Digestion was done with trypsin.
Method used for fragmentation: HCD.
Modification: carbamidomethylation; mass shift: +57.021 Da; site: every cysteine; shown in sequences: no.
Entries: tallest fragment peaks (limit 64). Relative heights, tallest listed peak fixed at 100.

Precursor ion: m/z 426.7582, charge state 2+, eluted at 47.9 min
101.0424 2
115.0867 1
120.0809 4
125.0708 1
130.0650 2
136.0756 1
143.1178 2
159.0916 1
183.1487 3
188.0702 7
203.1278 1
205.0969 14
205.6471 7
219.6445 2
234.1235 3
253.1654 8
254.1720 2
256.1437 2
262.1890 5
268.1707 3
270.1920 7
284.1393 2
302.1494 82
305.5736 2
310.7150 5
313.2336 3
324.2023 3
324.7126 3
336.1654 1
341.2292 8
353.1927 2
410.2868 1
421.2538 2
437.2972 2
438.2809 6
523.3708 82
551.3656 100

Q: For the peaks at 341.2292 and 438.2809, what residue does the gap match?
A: A gap of 97.0517 fits proline (P), residue mass 97.0528.

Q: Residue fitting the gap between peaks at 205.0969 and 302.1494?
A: For a gap of 97.0525, the match is proline (P), with residue mass 97.0528.

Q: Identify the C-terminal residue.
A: That is tryptophan (W).

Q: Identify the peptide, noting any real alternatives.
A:
#1 LRAPLPW: 98%

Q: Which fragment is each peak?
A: y(1) = 205.0969, y(2) = 302.1494, b(2) = 270.1920, b(3) = 341.2292, b(4) = 438.2809, b(4) 2+ = 219.6445, b(5) = 551.3656, b(6) 2+ = 324.7126, y(2)-H2O = 284.1393, b(2)-NH3 = 253.1654, b(3)-NH3 = 324.2023, b(4)-NH3 = 421.2538, a(3) = 313.2336, a(4) = 410.2868, a(5) = 523.3708, W immonium = 159.0916